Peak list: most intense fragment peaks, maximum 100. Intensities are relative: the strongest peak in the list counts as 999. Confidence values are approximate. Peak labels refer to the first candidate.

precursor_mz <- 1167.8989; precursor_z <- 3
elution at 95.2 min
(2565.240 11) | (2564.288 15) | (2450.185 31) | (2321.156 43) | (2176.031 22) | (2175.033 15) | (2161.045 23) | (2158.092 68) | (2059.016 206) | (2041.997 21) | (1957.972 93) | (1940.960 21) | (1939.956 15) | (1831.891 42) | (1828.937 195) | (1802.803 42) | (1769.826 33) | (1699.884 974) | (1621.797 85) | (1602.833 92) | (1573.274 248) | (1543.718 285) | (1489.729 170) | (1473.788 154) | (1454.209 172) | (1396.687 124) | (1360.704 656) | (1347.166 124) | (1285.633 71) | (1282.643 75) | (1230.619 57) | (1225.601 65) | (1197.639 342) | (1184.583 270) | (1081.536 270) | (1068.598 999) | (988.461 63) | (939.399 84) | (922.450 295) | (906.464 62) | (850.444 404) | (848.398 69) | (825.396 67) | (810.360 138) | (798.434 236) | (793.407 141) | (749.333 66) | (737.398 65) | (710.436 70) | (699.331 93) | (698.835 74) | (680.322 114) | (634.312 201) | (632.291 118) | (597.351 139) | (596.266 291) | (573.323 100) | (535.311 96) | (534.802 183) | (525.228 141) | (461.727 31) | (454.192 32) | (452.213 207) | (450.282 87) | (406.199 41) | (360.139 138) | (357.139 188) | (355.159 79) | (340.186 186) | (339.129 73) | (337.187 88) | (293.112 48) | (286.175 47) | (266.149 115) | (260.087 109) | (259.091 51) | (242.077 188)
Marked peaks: y3 at 450.282, y4 at 597.351, y5 at 710.436, y8 at 1068.598, y8++ at 534.802, y9 at 1197.639, y10 at 1360.704, y11 at 1473.788, y11++ at 737.398, y12 at 1602.833, y13 at 1699.884, y13++ at 850.444, y14 at 1828.937, y15 at 1957.972, y16 at 2059.016, y17 at 2158.092, y18 at 2321.156, y19 at 2450.185, y19++ at 1225.601, y26++ at 1573.274, y27++ at 1621.797, y27+++ at 1081.536, b3 at 260.087, b4 at 357.139, b5 at 454.192, b6 at 525.228, b7 at 596.266, b9 at 810.360, b10 at 939.399, b17 at 1802.803, y12-NH3++ at 793.407, y15-H2O at 1939.956, y16-NH3 at 2041.997, b3-H2O at 242.077, b4-H2O at 339.129, EE internal at 259.091, PPA internal at 266.149, EY internal at 293.112, PPAA internal at 337.187, PEI internal at 340.186, PAAD internal at 355.159, TEE internal at 360.139, IEY internal at 406.199, PPAAD internal at 452.213, PEIYE internal at 632.291, y15-H2O isotope at 1940.960
Candidate: GSDPPAADVEIEYVTEEPEIYEPNFIFFKR (99%)
Molecular formula: C162H233N35O52
Calculated monoisotopic mass: 3500.6664 Da
Error: +2.4 ppm
Explained intensity: 72%
Backbone bonds with an ion: 22 of 29
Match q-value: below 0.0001
Protein: Splicing factor 3B subunit 2 (Sf3b2, Q3UJB0)
Location: 342-371
Measured neutral mass: 3500.675 Da

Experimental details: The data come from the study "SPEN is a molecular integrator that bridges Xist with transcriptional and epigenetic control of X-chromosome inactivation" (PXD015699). Organism: Mus musculus. Recorded for this sample: material: nuclear extract; extract: GFP-trap immunoprecipitate. The enzyme used for digestion was trypsin. Which instrument and fragmentation? Q Exactive HF-X and HCD.